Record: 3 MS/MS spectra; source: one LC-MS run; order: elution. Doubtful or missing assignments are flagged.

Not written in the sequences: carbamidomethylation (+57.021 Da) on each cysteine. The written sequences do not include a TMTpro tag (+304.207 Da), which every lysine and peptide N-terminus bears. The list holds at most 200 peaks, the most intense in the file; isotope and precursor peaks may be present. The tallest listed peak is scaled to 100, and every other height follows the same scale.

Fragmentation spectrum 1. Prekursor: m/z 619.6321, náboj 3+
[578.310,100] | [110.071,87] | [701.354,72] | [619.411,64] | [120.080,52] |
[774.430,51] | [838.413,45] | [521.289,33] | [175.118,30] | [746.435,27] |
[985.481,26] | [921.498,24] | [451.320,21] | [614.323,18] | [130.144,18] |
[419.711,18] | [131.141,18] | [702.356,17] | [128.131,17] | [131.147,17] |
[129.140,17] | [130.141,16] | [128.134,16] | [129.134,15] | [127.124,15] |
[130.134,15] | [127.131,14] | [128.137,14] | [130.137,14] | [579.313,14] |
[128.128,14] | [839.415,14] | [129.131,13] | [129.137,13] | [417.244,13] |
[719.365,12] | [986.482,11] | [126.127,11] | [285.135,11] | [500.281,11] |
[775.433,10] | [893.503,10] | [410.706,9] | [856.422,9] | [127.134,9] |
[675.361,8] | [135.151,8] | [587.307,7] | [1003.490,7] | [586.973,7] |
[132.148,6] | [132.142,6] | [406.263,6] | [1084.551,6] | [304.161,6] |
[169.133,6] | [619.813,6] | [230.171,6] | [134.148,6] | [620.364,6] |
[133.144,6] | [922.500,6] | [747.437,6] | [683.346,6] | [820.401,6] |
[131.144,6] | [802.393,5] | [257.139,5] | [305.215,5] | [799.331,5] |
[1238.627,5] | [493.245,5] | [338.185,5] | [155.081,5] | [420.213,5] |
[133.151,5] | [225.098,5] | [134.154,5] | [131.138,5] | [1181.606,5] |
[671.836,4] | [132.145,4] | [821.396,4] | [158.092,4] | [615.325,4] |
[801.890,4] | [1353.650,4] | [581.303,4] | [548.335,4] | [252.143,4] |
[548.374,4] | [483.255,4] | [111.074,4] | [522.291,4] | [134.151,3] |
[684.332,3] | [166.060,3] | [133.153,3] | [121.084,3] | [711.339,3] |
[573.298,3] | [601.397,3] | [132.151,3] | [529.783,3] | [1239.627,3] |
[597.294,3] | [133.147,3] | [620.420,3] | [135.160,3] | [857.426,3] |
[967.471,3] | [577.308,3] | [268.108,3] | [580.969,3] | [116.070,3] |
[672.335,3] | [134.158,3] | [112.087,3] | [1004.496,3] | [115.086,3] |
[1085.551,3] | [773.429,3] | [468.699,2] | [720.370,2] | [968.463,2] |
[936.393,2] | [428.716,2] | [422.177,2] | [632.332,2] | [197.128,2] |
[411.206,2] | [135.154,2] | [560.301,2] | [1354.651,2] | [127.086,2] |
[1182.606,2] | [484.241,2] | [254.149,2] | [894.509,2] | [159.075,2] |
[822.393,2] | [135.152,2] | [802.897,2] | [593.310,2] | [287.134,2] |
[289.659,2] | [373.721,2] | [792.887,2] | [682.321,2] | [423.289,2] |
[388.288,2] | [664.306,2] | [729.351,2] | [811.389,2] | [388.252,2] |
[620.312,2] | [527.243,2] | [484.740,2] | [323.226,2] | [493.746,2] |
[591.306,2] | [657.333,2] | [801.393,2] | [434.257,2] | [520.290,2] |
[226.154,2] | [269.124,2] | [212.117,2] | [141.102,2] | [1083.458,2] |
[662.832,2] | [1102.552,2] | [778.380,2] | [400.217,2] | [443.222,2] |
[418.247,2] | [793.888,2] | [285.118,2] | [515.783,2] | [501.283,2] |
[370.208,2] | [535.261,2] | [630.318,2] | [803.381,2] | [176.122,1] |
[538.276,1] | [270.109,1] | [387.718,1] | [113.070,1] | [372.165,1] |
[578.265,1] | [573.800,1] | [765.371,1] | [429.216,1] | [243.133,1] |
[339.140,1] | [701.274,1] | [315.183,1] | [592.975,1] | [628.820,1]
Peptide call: TDGPVFHSNT(ph)LER [95%]
Molecular formula: C71[13C]7H123N20[15N]2O28P | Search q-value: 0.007 | Order not fixed by the main ion series: none
Fragment matches:
y1 175.118
y2 304.161
y3 417.244
y6 799.331
y7 936.393
y7++ 468.699
y8 1083.458
b1 406.263
b2 521.289
b3 578.310
b4 675.361
b5 774.430
b6 921.498
b7++ 529.783
b8++ 573.298
b9++ 630.318
y1-NH3 158.092
y2-NH3 287.134
y3-NH3 400.217
y4-H3PO4 500.281
y5-H3PO4 614.323
y6-H3PO4 701.354
y7-H3PO4 838.413
y7-H3PO4++ 419.711
y8-H3PO4 985.481
y8-H3PO4++ 493.245
y9-H3PO4 1084.551
y10-H3PO4 1181.606
y10-H3PO4++ 591.306
y11-H3PO4 1238.627
y12-H3PO4 1353.650
b3-H2O 560.301
b10-H3PO4++ 671.836
a5 746.435
a6 893.503
parent-H3PO4+++ 586.973
internal GP-CO 127.086
internal GP 155.081
internal PV-CO 169.133
internal PV 197.128
internal HS 225.098
internal LE 243.133
internal GPV 254.149
internal FH-CO 257.139
internal DGP 270.109
internal FH 285.135
internal HSN 339.140
internal FHS 372.165
immonium H 110.071
immonium R-NH3 112.087
immonium F 120.080
cleaved tag 305.215
tag reporter 126.127
tag reporter 127.124
tag reporter 127.131
tag reporter 127.134
tag reporter 128.128
tag reporter 128.131
tag reporter 128.134
tag reporter 128.137
tag reporter 129.131
tag reporter 129.134
tag reporter 129.137
tag reporter 129.140
tag reporter 130.134
tag reporter 130.137
tag reporter 130.141
tag reporter 130.144
tag reporter 131.138
tag reporter 131.141
tag reporter 131.144
tag reporter 131.147
tag reporter 132.142
tag reporter 132.145
tag reporter 132.148
tag reporter 132.151
tag reporter 133.144
tag reporter 133.147
tag reporter 133.151
tag reporter 133.153
tag reporter 134.148
tag reporter 134.151
tag reporter 134.154
tag reporter 134.158
tag reporter 135.151
tag reporter 135.152
tag reporter 135.154
tag reporter 135.160
immonium H 13C 111.074
immonium F 13C 121.084
y1 13C 176.122
y3 13C 418.247
y7-H3PO4++ 13C 420.213
y8-H3PO4++ 13C 493.746
y4-H3PO4 13C 501.283
b2 13C 522.291
b8++ 13C 573.800
b3 13C 579.313
parent-H3PO4+++ 13C 587.307
y5-H3PO4 13C 615.325
b10-H3PO4++ 13C 672.335
y6-H3PO4 13C 702.356
a5 13C 747.437
b5 13C 775.433
y7-H3PO4 13C 839.415
a6 13C 894.509
b6 13C 922.500
y8-H3PO4 13C 986.482
y9-H3PO4 13C 1085.551
y10-H3PO4 13C 1182.606
y11-H3PO4 13C 1239.627
y12-H3PO4 13C 1354.651

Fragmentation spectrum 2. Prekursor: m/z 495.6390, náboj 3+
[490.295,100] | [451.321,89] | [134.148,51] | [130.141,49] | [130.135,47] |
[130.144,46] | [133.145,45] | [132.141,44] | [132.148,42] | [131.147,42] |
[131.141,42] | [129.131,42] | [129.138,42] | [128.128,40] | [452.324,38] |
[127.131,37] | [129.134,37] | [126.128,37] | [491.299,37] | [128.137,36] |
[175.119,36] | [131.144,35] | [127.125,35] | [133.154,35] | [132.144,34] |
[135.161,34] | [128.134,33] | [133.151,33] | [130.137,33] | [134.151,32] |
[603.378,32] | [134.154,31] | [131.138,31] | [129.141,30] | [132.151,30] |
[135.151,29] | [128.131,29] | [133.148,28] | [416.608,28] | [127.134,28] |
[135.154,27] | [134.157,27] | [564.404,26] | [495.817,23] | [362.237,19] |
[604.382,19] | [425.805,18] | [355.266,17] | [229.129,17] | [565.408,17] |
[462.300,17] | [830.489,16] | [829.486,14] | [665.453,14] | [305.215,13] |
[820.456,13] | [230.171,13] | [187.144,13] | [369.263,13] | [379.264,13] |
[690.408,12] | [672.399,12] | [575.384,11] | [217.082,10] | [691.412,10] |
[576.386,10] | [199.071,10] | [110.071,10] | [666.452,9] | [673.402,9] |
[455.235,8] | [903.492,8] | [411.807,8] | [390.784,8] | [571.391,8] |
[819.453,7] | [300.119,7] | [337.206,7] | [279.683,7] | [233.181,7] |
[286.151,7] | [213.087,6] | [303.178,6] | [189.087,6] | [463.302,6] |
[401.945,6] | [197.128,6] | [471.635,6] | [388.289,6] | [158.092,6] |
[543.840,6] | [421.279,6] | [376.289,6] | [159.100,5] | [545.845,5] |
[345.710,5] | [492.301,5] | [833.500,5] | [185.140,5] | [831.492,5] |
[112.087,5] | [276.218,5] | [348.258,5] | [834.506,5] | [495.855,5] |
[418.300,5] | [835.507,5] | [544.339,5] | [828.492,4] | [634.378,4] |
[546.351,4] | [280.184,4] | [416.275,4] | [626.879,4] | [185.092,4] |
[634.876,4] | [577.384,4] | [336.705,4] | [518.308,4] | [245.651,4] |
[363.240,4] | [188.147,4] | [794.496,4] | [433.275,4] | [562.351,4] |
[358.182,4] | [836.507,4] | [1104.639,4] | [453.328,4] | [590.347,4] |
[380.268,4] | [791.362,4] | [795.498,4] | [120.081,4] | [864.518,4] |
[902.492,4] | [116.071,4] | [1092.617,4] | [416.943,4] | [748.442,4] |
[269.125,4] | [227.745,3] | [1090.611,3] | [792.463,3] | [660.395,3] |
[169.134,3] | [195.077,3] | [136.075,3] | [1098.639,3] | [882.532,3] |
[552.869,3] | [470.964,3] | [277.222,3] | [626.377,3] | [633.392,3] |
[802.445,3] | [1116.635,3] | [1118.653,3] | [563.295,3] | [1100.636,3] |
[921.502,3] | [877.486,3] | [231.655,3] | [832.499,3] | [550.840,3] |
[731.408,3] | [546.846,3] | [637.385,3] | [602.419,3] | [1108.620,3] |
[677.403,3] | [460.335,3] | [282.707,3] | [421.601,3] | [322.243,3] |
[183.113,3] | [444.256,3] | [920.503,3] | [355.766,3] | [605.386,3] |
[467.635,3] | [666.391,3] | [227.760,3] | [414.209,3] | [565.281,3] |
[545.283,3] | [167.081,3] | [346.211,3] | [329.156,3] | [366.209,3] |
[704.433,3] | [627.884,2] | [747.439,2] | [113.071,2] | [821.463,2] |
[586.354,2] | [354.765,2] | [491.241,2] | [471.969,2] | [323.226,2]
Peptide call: GQISETLK picked at isotope +1 [99%]
Molecular formula: C53[13C]14H116N12[15N]4O20 | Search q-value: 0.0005 | Order not fixed by the main ion series: none
Fragment matches:
y1 451.321
y2 564.404
y2++ 282.707
y3 665.453
y4 794.496
b1 362.237
b2 490.295
b3 603.378
b4 690.408
b5 819.453
b6 920.503
b3-NH3 586.354
b4-H2O 672.399
b6-H2O 902.492
a2 462.300
a3 575.384
cleaved tag 305.215
tag reporter 126.128
tag reporter 127.125
tag reporter 127.131
tag reporter 127.134
tag reporter 128.128
tag reporter 128.131
tag reporter 128.134
tag reporter 128.137
tag reporter 129.131
tag reporter 129.134
tag reporter 129.138
tag reporter 129.141
tag reporter 130.135
tag reporter 130.137
tag reporter 130.141
tag reporter 130.144
tag reporter 131.138
tag reporter 131.141
tag reporter 131.144
tag reporter 131.147
tag reporter 132.141
tag reporter 132.144
tag reporter 132.148
tag reporter 132.151
tag reporter 133.145
tag reporter 133.148
tag reporter 133.151
tag reporter 133.154
tag reporter 134.148
tag reporter 134.151
tag reporter 134.154
tag reporter 134.157
tag reporter 135.151
tag reporter 135.154
tag reporter 135.161
b1 13C 363.240
y1 13C 452.324
y1 13C2 453.328
a2 13C 463.302
b2 13C 491.299
b2 13C2 492.301
y2 13C 565.408
a3 13C 576.386
a3 13C2 577.384
b3 13C 604.382
b3 13C2 605.386
y3 13C 666.452
b4-H2O 13C 673.402
b4 13C 691.412
y4 13C 795.498
b5 13C 820.456
b5 13C2 821.463
b6-H2O 13C 903.492
b6 13C 921.502

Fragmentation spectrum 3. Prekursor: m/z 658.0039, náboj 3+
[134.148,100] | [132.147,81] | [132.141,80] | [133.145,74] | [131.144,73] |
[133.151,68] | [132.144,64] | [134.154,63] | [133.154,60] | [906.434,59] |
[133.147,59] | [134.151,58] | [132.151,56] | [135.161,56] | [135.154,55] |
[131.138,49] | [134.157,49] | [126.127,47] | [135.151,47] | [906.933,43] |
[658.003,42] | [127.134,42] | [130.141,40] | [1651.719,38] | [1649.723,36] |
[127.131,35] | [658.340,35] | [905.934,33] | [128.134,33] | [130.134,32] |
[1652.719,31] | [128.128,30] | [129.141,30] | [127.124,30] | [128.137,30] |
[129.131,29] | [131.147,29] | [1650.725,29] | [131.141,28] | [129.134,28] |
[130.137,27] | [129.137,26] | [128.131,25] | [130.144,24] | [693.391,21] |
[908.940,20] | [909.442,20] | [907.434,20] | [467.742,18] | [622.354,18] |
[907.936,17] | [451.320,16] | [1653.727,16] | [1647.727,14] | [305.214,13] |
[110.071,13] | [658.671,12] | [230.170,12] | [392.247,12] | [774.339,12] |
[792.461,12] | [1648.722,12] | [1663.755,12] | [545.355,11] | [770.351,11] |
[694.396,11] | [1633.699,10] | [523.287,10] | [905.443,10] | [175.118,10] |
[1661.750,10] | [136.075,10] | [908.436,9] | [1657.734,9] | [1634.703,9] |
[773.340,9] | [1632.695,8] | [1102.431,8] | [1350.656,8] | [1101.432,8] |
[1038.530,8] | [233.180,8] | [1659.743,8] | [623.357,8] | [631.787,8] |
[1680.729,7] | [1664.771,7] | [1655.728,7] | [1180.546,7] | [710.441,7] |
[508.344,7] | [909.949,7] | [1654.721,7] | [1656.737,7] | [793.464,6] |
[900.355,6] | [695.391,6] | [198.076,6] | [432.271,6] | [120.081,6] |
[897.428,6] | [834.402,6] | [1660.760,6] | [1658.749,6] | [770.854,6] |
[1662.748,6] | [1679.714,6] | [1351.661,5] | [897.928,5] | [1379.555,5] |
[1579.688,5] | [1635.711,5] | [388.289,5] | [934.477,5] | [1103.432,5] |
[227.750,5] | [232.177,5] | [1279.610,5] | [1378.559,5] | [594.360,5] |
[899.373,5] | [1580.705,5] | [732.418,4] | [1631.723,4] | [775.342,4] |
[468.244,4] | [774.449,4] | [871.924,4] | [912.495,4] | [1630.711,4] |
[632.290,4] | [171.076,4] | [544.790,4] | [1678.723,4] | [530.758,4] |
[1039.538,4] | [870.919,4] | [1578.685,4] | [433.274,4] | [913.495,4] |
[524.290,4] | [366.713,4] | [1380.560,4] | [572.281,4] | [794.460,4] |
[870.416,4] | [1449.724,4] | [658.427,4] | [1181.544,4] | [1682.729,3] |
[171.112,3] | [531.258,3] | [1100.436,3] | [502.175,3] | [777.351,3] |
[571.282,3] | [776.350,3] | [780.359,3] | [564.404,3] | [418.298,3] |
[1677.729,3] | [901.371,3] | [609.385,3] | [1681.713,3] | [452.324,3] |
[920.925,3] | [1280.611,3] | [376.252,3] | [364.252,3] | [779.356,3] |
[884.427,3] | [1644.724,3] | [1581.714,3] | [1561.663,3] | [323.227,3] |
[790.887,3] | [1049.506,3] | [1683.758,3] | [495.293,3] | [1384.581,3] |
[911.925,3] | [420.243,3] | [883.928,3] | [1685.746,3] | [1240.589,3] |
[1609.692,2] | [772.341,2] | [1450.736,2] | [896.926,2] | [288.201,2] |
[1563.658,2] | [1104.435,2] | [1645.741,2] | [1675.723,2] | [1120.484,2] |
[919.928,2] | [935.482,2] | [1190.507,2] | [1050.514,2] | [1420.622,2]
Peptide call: not identified

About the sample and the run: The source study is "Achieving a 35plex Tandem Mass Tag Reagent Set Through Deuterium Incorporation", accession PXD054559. Origin (species): Homo sapiens. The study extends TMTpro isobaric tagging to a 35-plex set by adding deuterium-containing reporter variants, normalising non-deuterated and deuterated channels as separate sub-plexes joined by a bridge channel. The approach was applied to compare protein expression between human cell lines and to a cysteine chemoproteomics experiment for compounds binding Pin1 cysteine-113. Sample details: material: cells. Cleavage enzyme: trypsin. Method used for fragmentation: HCD.